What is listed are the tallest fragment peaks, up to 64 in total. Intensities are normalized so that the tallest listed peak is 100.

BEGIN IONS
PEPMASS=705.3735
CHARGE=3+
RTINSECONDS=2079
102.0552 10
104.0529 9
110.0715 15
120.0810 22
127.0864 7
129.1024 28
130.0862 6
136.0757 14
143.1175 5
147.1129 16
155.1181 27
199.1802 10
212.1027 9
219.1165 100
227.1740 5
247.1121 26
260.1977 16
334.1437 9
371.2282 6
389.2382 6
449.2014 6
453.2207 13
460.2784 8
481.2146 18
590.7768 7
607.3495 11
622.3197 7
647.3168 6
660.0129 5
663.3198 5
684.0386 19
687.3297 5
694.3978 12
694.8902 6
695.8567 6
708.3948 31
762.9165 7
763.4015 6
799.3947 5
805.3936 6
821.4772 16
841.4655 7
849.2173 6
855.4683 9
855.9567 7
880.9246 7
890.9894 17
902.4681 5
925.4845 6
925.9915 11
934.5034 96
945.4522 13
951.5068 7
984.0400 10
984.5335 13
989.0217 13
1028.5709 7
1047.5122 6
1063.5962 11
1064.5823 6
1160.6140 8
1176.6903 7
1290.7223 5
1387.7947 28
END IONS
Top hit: M(+15.99)VSAANHPNIELITFAEIK, near certain
Modified residues: oxidation on M1 | Calculated monoisotopic mass: 2113.0878 Da | Matched intensity: 74% | Backbone bonds with an ion: 17 of 18 | Protein: H(2)/formate:CoB-CoM heterodisulfide,ferredoxin reductase subunit A (hdrA, Q6LWL2) | Order not shown by the fragments: A5-N6
Identified fragments:
mz,ion
102.06,imm(E)
104.05,imm(M)
110.07,imm(H)
120.08,imm(F)
129.10,y1-H2O
130.09,y1-NH3
147.11,y1
199.18,int LI-CO
212.10,int PN
219.12,a2
227.17,int LI
247.11,b2
260.20,y2
334.14,b3
371.23,y3-H2O
389.24,y3
449.20,int TFAE
460.28,y4
590.78,b11^2+
607.35,y5
647.32,b12^2+
663.32,b7-CH4SO
684.04,precursor-CH4SO^3+
694.40,y12^2+
708.39,y6
762.92,y13^2+
821.48,y7
855.47,y15^2+
890.99,y16^2+
925.48,y17-H2O^2+
925.99,y17-NH3^2+
934.50,y17^2+
984.04,y18^2+
984.53,y18^2+ M+1
1063.60,y9
1176.69,y10
1290.72,y11
1387.79,y12

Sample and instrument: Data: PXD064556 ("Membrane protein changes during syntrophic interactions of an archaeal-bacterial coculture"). The study covers Nitratidesulfovibrio vulgaris str. Hildenborough and Methanococcus maripaludis S2. Recorded for this sample: treatment: monoculture; material: whole cells; medium: CCMA medium, anaerobic, 37 °C; time: stationary phase. Digestion protease: trypsin. The fragmentation method was HCD, and the measurements were made on Orbitrap Exploris 480.